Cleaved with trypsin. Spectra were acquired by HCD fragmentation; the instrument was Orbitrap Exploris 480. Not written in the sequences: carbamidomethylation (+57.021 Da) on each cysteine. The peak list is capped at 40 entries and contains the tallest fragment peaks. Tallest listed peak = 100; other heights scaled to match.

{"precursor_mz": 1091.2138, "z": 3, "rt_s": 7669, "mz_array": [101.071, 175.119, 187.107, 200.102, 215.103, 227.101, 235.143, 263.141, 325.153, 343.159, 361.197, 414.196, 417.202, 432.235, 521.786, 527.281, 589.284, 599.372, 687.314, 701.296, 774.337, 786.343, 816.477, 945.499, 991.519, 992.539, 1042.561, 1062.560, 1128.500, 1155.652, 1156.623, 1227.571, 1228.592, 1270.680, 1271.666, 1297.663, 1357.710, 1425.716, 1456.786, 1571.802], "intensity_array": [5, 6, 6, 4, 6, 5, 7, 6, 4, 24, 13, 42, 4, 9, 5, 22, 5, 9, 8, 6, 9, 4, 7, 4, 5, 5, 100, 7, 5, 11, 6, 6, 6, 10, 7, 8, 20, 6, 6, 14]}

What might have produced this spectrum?
DVQAICSPDAAVTATSIDVSDIPEGTLLAWR
Confidence: 0.99
Competing matches: -

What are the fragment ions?
y9 = 1042.56, b4 = 414.20, b3 = 343.16, b5 = 527.28, y12 = 1357.71, y14 = 1571.80, y2 = 361.20, y10 = 1155.65, y11 = 1270.68, y3 = 432.24, b7 = 774.34, b6 = 687.31, y7 = 816.48, y13 = 1456.79, y1 = 175.12, b2 = 215.10, b12 = 1227.57, a2 = 187.11, b11 = 1128.50, int. PE = 227.10, Q immonium = 101.07, y9 2+ = 521.79, b3-H2O = 325.15, int. QA = 200.10

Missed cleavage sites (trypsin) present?
Count: 0.

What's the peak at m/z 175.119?
The peak at m/z 175.119 comes from y1, that is, the last residue (R), charge 1+.

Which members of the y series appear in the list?
y1, y2, y3, y7, y9, y10, y11, y12, y13 and y14.

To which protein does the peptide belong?
beta-mannosidase (RL2792, Q1MFJ2, Rhizobium johnstonii), residues 683 to 713 (not unique: other genes encoding it, 3).